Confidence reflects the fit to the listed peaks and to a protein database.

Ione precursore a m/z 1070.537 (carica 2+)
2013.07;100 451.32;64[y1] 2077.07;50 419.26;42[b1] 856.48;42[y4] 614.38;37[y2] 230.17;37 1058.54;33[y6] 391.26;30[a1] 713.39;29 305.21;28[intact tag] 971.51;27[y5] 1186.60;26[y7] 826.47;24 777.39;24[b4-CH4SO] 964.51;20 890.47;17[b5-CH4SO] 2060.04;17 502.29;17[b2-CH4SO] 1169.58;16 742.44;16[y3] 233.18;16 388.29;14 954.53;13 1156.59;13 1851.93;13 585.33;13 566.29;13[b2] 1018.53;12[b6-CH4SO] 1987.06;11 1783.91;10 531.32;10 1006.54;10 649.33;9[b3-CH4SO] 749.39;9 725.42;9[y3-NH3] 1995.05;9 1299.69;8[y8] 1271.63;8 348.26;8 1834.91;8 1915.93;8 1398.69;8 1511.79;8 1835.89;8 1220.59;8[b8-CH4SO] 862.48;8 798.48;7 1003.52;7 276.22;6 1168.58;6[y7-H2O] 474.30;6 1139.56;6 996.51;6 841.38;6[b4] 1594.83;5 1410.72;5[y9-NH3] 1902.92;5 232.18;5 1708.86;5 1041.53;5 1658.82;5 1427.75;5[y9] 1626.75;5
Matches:
1) (+304.21)-NM(+15.99)M(+15.99)QIQSDNQYK(+304.21) (0.99)
Chemical formula: C77[13C]14H148N20[15N]4O30S2; Explained intensity: 46%; Cleavages seen: 11 of 11; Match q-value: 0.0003; Precursor neutral mass: 2139.059 Da

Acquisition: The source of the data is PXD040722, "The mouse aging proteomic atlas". The material is from Mus musculus. Conditions of this sample: strain: C57BL/6J; genotype: wild type; mixed in run: ages 6, 15, 24 and 30 months. Cleaved with trypsin. Instrument | Orbitrap Fusion Lumos.